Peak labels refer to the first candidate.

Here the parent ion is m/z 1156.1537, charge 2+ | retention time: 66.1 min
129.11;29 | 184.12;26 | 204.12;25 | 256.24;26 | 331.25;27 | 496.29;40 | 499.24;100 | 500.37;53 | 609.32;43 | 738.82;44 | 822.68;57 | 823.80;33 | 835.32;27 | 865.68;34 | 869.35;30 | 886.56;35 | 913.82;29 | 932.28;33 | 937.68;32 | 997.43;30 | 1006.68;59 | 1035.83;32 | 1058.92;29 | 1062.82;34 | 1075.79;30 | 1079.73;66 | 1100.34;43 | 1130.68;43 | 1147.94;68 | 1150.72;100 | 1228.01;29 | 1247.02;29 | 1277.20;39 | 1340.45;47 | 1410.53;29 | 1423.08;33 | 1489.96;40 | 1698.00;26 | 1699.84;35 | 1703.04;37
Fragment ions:
- y1-H2O, 129.11
- y3, 331.25
- b5, 496.29
- y5, 499.24
- b6, 609.32
- y14^2, 738.82
- y8, 822.68
- y8 M+1, 823.80
- b8, 835.32
- b9, 932.28
- y9, 937.68
- y19^2, 1006.68
- b12, 1247.02
- b14, 1489.96
- b16, 1699.84
- y16, 1703.04
Sequence: NQGPVIPEPVKSQDPIIPALAK - 0.99
Calculated monoisotopic mass: 2310.2947 Da; Mass error: -0.8 ppm; Explained intensity: 42%; Cleavages seen: 11 of 21; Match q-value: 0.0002; Organism: Mus musculus; Observed mass: 2310.293 Da; Residues whose order the peaks leave open: N1-G3, P4-V5, P7-E8, V10-S12, P15-I16, P18-A19, L20-K22

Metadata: This one is from Mus musculus. Synaptic membranes from P15 brains; IP with anti-GluD1 or rabbit IgG cross-linked to protein G magnetic beads; on-bead trypsin/LysC digestion, C18 StageTip; nanoLC C18 50 cm, 100 min gradient; Orbitrap Fusion, HCD, ion trap MS/MS. Sample details: strain: Swiss; material: brain synaptic membrane fraction; time: postnatal day 15; extract: immunoprecipitation, on-bead tryptic digest. Proteolysis: trypsin. The instrument in this experiment was Orbitrap Fusion Lumos; ions were fragmented by HCD. The fragment scans are low resolution (about ±0.5 m/z).